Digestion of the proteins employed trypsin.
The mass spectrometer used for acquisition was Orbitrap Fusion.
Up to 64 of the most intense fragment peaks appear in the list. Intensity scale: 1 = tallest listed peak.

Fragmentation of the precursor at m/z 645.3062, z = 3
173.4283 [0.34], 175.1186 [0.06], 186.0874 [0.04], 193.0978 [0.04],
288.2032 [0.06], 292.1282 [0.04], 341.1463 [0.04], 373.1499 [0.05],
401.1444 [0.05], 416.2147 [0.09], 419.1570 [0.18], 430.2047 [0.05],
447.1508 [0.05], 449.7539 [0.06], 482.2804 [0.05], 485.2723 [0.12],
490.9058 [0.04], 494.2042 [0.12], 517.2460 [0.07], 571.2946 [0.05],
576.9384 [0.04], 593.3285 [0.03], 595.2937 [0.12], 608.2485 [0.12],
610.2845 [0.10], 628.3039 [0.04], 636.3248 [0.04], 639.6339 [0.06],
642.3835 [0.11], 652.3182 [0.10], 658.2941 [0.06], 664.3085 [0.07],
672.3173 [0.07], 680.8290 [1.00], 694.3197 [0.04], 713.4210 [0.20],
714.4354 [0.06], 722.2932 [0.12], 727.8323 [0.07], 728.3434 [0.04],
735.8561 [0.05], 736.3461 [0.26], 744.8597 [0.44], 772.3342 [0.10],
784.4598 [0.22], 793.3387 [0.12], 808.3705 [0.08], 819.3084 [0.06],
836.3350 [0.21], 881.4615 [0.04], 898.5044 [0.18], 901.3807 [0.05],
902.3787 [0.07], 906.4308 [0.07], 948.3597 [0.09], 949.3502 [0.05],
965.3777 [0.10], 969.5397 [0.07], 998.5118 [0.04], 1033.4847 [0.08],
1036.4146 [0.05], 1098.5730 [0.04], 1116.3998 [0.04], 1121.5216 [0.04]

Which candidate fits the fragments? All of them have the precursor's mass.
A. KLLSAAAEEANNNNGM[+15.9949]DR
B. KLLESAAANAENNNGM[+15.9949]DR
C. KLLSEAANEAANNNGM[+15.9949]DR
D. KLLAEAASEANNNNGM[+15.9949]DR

Option: B; peptide: KLLESAAANAENNNGM[+15.9949]DR. The matched b and y ions number 7 for A, 15 for B, 8 for C and 7 for D.

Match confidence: 0.99
Assigned peaks:
y1	175.1186
y4-CH4SO	430.2047
b9++	449.7539
b10++	485.2723
y4	494.2042
y5	608.2485
prec-NH3+++	639.6339
b6	642.3835
y6-CH4SO	658.2941
b7	713.4210
y6	722.2932
y7-CH4SO	772.3342
b8	784.4598
y7-NH3	819.3084
y7	836.3350
b9	898.5044
y8-CH4SO	901.3807
y8-NH3	948.3597
y8	965.3777
b10	969.5397
y9	1036.4146
b11	1098.5730